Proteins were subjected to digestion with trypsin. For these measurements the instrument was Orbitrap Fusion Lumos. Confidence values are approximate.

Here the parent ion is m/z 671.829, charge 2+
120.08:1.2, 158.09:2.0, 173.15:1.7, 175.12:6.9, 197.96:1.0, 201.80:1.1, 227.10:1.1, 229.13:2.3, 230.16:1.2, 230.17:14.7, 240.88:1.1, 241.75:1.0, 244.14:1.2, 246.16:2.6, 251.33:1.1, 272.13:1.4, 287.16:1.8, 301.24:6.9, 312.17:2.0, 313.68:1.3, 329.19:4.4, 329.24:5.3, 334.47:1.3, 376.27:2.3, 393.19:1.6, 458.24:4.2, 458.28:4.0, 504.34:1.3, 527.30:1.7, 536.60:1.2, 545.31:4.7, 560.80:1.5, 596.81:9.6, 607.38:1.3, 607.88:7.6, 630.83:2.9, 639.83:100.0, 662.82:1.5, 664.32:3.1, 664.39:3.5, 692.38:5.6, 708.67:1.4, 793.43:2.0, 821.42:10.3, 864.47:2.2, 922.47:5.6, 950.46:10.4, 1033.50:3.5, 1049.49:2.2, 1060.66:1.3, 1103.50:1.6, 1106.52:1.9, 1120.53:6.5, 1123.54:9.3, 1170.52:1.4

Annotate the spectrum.
y(1) (175.12), y(2) (246.16), y(3) (393.19), b(1) (329.24), b(2) (458.28), b(3) (545.31), b(4) (692.38), b(5) (821.42), y(1)-NH3 (158.09), y(2)-NH3 (229.13), y(3)-CH4SO (329.19), y(4)-CH4SO (458.24), b(3)-H2O (527.30), b(7)-CH4SO (1033.50), a(1) (301.24), a(4) (664.39), a(5) (793.43), parent-CH4SO++ (639.83), parent-H2O++ (662.82), Imm-F (120.08), whole tag (230.17)

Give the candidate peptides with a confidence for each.
[TMT6plex]-VESFEEM[Oxidation]AR (99%)

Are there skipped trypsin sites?
No site was missed.

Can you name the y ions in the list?
y1, y2 and y3.